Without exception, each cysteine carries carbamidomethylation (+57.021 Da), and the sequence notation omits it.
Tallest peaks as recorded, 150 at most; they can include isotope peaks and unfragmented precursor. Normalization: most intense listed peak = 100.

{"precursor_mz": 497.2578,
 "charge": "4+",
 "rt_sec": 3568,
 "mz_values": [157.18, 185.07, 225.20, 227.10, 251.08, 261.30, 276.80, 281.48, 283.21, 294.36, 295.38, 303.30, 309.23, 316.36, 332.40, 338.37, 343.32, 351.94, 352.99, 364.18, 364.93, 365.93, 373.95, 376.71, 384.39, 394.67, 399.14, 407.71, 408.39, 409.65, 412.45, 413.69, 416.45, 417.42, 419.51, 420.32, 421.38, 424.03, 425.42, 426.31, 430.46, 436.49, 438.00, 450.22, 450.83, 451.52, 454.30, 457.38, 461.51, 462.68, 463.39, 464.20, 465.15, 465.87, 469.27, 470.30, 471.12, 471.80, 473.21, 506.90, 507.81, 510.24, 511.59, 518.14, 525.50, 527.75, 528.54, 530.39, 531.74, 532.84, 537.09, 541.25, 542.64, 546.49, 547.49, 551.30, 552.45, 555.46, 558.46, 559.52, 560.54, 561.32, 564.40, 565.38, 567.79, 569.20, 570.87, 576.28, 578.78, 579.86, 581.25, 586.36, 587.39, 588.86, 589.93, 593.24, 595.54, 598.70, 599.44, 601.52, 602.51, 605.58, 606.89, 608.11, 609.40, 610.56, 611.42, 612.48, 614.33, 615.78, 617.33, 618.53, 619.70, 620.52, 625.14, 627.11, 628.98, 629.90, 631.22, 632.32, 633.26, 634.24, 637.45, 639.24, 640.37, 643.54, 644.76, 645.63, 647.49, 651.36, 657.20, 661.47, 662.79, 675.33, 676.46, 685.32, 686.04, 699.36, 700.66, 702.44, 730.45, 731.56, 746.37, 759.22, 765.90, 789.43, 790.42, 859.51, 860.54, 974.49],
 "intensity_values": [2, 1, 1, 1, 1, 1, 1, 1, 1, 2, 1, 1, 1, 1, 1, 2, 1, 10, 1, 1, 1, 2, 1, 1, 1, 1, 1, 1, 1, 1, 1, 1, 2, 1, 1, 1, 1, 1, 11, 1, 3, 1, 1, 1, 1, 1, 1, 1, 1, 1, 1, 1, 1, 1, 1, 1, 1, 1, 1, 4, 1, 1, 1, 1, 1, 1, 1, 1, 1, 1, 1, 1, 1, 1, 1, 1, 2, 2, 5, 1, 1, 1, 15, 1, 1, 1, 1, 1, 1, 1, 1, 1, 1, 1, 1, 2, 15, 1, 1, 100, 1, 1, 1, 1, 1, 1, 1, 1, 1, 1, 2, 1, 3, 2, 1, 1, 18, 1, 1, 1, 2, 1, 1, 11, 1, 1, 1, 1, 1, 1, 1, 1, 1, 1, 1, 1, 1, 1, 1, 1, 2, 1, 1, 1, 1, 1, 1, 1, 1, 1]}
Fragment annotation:
416.45: y3 +LKR
294.36: y5^2 +GN
351.94: y6^2 +D
425.42: y7^2 +F
506.90: y8^2 +Y
564.40: y9^2 +D
628.98: y10^2 +E
558.46: y13^3 +RFL
601.52: y14^3 +E
639.24: y15^3 +L
730.45: b6
365.93: b6^2
430.46: b7^2 +E
619.70: y10-H2O^2
595.54: y14-H2O^3
417.42: y3 iso1
731.56: b6 iso1
Sequence: ALERFLEDYFDGNLKR
Estimated confidence: 99%
PTMs: none; Explained intensity: 76%; Backbone bonds with an ion: 10 of 15; Source protein: Protein disulfide-isomerase A3 (PDIA3, P38657); Species: Bos taurus; Observed mass: 1985.002 Da; Order not shown by the fragments: R4-L6, G12-N13, L14-R16

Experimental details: Sample source (organism): Bos taurus. Conditions of this sample: material: granulosa cells; setting: small antral follicles 3-6 mm; extract: SDS-PAGE 10 bands, in-gel trypsin digest. Proteins were cut into peptides with trypsin. The spectra were recorded on LTQ Orbitrap Velos. Expect fragment mass errors of up to 0.5 m/z.